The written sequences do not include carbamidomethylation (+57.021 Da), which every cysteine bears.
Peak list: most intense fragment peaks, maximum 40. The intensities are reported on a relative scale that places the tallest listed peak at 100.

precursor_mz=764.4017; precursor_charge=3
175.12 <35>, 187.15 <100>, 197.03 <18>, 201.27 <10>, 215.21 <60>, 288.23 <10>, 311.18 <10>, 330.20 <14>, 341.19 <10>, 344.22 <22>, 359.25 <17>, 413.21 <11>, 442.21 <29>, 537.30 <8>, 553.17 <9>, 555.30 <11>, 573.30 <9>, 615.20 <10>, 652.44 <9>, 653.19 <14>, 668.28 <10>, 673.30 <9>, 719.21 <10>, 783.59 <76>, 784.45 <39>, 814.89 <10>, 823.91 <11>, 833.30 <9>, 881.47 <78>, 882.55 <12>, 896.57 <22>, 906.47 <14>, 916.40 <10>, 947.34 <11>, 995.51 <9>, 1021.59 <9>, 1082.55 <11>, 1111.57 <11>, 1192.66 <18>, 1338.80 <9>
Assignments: y1 (175.12), a2 (187.15), b2 (215.21), y2 (288.23), y3-H2O (341.19), b3 (344.22), y3 (359.25), b4-H2O (413.21), y4-H3PO4 (442.21), y5-H3PO4 (555.30), y13++ (719.21), y7-H3PO4 (783.59), y7-H3PO4 isotope (784.45), y15++ (823.91), y7 (881.47), y7 isotope (882.55), y8-H3PO4 (896.57), b11 (1082.55), y10-H3PO4 (1111.57), y10-NH3 (1192.66), y13-H3PO4 (1338.80)
Putative IDs:
#1 TLESVDPLGGLNTIDILT(ph)AIR (99%)
Modifications: phosphorylation on T18; Monoisotopic mass: 2290.1821 Da; Mass error: +0.5 ppm; Share of listed intensity explained: 75%; Cleavages seen: 9 of 20; Protein's organism: Homo sapiens; Residues the ladder does not order: T1-L2, S4-D6, P7-L8, G9-L11, N12-I14, D15-T18

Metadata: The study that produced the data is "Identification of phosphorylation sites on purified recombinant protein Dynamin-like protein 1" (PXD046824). This sample is of Homo sapiens origin. Run on Orbitrap Fusion. MS2 resolution: low (0.5 m/z tolerance).